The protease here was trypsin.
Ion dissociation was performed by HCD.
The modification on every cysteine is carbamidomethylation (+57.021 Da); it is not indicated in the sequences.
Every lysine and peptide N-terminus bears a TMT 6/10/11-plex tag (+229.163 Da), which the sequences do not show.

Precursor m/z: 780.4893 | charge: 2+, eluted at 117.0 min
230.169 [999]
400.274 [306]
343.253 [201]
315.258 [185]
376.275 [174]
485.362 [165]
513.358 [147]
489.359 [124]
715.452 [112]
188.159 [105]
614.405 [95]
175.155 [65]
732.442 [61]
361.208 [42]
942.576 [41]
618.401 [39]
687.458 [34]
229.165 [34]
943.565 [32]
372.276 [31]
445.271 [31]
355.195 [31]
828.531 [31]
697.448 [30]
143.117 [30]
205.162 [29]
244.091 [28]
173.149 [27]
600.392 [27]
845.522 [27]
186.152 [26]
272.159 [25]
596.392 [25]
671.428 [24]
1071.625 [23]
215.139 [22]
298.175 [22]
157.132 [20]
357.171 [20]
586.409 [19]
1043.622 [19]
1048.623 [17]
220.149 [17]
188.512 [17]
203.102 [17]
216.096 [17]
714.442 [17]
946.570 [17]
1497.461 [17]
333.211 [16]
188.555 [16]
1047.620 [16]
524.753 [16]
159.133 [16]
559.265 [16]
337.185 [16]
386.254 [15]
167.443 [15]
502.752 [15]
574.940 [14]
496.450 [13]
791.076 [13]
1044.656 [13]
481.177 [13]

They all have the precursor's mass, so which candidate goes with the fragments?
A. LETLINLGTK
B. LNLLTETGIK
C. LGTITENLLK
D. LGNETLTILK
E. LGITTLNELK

E, sequence LGITTLNELK.

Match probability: 0.99
Marked peaks: 203.10 is internal-TT, 215.14 is internal-IT, 216.10 is internal-NE-28, 230.17 is intact tag, 244.09 is internal-NE, 272.16 is internal-GIT, 315.26 is a1, 343.25 is b1, 357.17 is internal-LNE, 372.28 is a2, 376.28 is y1, 400.27 is b2, 485.36 is a3, 489.36 is y2, 513.36 is b3, 586.41 is a4, 596.39 is b4-18, 600.39 is y3-18, 614.41 is b4, 618.40 is y3, 687.46 is a5, 697.45 is b5-18, 714.44 is y4-18, 715.45 is b5, 732.44 is y4, 828.53 is b6, 845.52 is y5, 942.58 is b7, 943.57 is b7 13C, 946.57 is y6, 1043.62 is a8, 1047.62 is y7, 1048.62 is y7 13C, 1071.63 is b8